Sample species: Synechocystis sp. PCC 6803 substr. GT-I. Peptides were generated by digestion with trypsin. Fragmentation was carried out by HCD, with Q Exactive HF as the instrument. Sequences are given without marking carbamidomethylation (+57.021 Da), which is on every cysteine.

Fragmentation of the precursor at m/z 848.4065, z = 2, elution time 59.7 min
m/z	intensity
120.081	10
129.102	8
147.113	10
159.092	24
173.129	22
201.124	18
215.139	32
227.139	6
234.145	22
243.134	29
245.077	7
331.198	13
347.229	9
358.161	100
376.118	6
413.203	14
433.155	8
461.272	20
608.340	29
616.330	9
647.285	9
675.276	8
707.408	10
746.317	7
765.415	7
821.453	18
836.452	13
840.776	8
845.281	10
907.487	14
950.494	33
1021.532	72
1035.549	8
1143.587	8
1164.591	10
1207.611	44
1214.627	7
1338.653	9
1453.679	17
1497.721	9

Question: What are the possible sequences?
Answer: LEDMWAENVFNLSK, probability 99%

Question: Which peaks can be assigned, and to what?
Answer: 358.161 -> b3, 1021.532 -> y9, 1207.611 -> y10, 950.494 -> y8, 215.139 -> a2, 608.340 -> y5, 243.134 -> b2, 159.092 -> immonium W, 173.129 -> internal LS-CO, 234.145 -> y2, 461.272 -> y4, 821.453 -> y7, 201.124 -> internal LS, 1453.679 -> y12, 120.081 -> immonium F, 147.113 -> y1, 707.408 -> y6, 347.229 -> y3, 1338.653 -> y11, 647.285 -> a5, 129.102 -> y1-H2O, 675.276 -> b5, 433.155 -> internal DMW, 245.077 -> internal ED, 746.317 -> b6, 376.118 -> internal EDM

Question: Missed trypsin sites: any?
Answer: Missed cleavages: none.

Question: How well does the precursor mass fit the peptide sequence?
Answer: Calc. m/z 848.4060, error +0.6 ppm.

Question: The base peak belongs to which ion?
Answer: m/z 358.161: b3, the first 3 residues (LED), charge 1+.

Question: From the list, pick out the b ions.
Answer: b2, b3, b5 and b6.